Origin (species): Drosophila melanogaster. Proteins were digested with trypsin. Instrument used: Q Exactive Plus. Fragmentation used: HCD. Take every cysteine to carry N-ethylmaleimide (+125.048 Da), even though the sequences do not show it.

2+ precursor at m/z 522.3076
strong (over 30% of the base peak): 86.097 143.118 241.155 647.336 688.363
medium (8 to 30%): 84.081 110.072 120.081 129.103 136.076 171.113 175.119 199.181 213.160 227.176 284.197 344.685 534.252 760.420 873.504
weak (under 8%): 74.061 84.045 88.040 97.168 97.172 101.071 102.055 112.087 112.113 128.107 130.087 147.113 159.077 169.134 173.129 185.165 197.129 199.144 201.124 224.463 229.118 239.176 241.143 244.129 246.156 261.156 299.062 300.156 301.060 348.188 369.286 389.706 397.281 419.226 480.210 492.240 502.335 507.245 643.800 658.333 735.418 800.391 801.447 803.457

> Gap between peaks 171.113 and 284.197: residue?
Gap of 113.084 observed, consistent with residue mass 113.084 for leucine or isoleucine (L/I).

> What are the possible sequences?
GILLLDASNK
P(correct): 0.99

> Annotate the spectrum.
84.081 (immonium K-17), 86.097 (immonium L/I), 88.040 (immonium D), 129.103 (y1-18), 130.087 (y1-17), 143.118 (a2), 147.113 (y1), 159.077 (int AS), 171.113 (b2), 199.181 (int IL-28), 201.124 (int LD-28), 227.176 (int IL), 229.118 (int LD), 244.129 (y2-17), 261.156 (y2), 284.197 (b3), 300.156 (int LDA), 348.188 (y3), 369.286 (a4), 397.281 (b4), 419.226 (y4), 534.252 (y5), 647.336 (y6), 760.420 (y7), 873.504 (y8)